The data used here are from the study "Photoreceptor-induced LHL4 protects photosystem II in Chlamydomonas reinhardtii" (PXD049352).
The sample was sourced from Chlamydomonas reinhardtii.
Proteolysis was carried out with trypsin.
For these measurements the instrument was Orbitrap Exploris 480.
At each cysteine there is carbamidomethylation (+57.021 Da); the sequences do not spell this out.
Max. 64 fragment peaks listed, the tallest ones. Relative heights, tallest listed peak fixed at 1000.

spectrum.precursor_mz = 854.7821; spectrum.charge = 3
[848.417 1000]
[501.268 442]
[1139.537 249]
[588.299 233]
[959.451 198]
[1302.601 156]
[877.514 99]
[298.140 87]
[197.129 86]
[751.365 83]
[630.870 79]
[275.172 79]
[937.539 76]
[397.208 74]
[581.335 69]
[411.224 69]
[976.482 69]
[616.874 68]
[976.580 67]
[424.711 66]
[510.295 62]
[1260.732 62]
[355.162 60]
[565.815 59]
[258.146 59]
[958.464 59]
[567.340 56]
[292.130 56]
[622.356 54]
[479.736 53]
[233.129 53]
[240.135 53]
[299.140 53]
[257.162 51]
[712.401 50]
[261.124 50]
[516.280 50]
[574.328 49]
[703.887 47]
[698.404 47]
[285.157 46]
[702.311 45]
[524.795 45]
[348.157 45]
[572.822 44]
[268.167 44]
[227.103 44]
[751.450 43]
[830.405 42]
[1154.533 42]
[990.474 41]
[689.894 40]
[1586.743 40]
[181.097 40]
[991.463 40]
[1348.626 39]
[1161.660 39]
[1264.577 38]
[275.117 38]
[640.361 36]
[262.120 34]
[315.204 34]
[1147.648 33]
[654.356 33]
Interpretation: VPAEIKE(-18.01)KVGNLYYQPYSPEQK [more likely than not]
Ion assignments: b2+ at 197.129; int PE at 227.103; int PY-CO at 233.129; int KE(-18.01) at 240.135; y2-H2O+ at 257.162; y2-NH3+ at 258.146; int PY at 261.124; b3+ at 268.167; y2+ at 275.172; int GNL at 285.157; int YQ at 292.130; int PAE at 298.140; int PYS at 348.157; int PEQ at 355.162; b4+ at 397.208; int PAEI at 411.224; y7++ at 424.711; y8-H2O++ at 479.736; y4+ at 501.268; b5+ at 510.295; b11-NH3++ at 565.815; b11++ at 574.328; y5+ at 588.299; b12-NH3++ at 622.356; b12++ at 630.870; int PYSPEQ at 702.311; b13-NH3++ at 703.887; b13++ at 712.401; y6+ at 751.365; y7-H2O+ at 830.405; y7+ at 848.417; b8+ at 877.514; y8-H2O+ at 958.464; y8-NH3+ at 959.451; y8+ at 976.482; b9+ at 976.580; y9+ at 1139.537; b11+ at 1147.648; b12+ at 1260.732; y10+ at 1302.601; y13+ at 1586.743